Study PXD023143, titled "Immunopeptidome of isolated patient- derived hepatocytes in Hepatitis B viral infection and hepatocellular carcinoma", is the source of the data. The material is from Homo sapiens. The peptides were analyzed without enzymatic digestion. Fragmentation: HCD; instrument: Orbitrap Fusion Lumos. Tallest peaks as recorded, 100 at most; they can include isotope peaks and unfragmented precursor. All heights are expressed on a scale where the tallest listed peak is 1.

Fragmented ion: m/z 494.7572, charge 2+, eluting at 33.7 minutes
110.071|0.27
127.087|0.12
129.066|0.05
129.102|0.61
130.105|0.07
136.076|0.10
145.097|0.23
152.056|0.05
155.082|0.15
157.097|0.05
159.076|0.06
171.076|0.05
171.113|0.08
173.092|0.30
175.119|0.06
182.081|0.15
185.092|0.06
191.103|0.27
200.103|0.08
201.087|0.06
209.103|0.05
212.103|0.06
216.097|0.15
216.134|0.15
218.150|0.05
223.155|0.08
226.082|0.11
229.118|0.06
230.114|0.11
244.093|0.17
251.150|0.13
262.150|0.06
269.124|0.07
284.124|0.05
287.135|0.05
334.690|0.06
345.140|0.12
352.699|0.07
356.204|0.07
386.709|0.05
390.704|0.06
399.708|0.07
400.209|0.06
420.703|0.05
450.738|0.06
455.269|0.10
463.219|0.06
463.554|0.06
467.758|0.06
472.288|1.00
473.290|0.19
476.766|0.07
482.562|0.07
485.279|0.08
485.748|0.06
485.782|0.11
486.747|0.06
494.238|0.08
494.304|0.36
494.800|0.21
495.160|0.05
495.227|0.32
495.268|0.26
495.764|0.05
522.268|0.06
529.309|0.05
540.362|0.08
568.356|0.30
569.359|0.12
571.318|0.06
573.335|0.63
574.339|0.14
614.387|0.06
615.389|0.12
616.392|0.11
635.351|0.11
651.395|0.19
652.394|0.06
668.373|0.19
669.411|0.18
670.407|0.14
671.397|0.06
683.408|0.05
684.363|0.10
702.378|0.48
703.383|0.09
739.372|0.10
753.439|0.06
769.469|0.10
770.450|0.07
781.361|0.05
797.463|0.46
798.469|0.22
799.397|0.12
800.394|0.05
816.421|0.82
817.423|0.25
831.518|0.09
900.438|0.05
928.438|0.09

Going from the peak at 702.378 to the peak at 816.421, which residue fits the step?
Peak-to-peak difference 114.043; matches asparagine (N), residue mass 114.043.

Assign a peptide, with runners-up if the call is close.
ATNETPLSR
Estimated confidence: 0.99

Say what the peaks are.
m/z 145.097: a2
m/z 155.082: b2-H2O
m/z 173.092: b2
m/z 175.119: y1
m/z 262.150: y2
m/z 269.124: b3-H2O
m/z 287.135: b3
m/z 345.140: internal TNE
m/z 399.708: y7-H2O^2+
m/z 400.209: y7-H2O^2+ isotope
m/z 472.288: y4
m/z 473.290: y4 isotope
m/z 485.748: p-H2O^2+
m/z 573.335: y5
m/z 574.339: y5 isotope
m/z 684.363: y6-H2O
m/z 702.378: y6
m/z 703.383: y6 isotope
m/z 799.397: y7-NH3
m/z 800.394: y7-NH3 isotope
m/z 816.421: y7
m/z 817.423: y7 isotope
m/z 900.438: y8-NH3

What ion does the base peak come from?
m/z 472.288 is due to y4, that is, the last 4 residues (PLSR), charge 1+.

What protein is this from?
Armadillo repeat-containing protein 5 (ARMC5, Q96C12), residues 34 to 42.

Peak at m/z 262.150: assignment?
Peak at m/z 262.150, assigned y2: the last 2 residues (SR), charge 1+.